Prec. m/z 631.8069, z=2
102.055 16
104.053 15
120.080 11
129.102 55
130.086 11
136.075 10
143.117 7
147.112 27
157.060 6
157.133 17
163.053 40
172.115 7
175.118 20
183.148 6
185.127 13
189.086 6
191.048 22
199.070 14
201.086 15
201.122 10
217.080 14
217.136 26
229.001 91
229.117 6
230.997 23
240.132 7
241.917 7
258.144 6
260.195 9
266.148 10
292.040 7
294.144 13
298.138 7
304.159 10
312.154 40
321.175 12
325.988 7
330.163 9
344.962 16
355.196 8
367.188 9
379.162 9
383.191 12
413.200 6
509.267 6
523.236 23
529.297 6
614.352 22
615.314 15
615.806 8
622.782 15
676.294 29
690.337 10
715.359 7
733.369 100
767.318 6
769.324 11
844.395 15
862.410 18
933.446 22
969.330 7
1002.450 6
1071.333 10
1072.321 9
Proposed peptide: ESLAQ(deam)PISDSSK
Certainty: secure, 99%
Theoretical neutral mass: 1261.6038 Da | Explained intensity: 41%
Fragment matches: 147.112: y1 | 321.175: y3 | 523.236: y5 | 733.369: y7 | 367.188: y7^2 | 862.410: y8 | 933.446: y9 | 217.080: b2 | 330.163: b3 | 129.102: y1-18 | 130.086: y1-17 | 715.359: y7-18 | 844.395: y8-18 | 199.070: b2-18 | 312.154: b3-18 | 383.191: b4-18 | 102.055: a1 | 189.086: a2 | 298.138: int AQ(deam)P | 413.200: int PISD

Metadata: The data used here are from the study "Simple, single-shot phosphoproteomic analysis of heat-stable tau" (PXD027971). Organisms in this study: Macaca mulatta and Rattus norvegicus. Experimental condition: material: dorsolateral prefrontal cortex; time: 25.3 years of age; age group: aged; extract: heat-stable fraction, total lysate (unenriched). The digesting enzyme was trypsin. The measurements were made on Q Exactive.